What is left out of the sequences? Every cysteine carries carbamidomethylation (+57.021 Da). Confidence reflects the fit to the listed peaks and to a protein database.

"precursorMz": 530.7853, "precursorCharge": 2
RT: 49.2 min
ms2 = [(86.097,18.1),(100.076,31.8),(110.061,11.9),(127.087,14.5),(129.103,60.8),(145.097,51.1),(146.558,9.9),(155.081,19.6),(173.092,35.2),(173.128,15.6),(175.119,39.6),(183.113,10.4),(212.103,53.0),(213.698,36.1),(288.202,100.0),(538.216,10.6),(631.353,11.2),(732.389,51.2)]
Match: ATGVTVEDLR (confident, 99%)
Molecular formula: C44H77N13O17
Theoretical neutral mass: 1059.5560 Da
Precursor mass error: +0.0 ppm
Share of listed intensity explained: 63%
Backbone bonds with an ion: 4 of 9
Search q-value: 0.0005
Interpreted peaks: 288.202 y2, 212.103 b3-H2O, 732.389 y6, 145.097 a2, 175.119 y1, 173.092 b2, 155.081 b2-H2O, 86.097 L/I immonium

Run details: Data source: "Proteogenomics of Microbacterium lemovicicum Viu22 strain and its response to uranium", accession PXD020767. This sample is of Microbacterium sp. LEw-1055 origin. Recorded for this sample: strain: Viu22. Proteins were subjected to digestion with trypsin. Spectra from Q Exactive HF.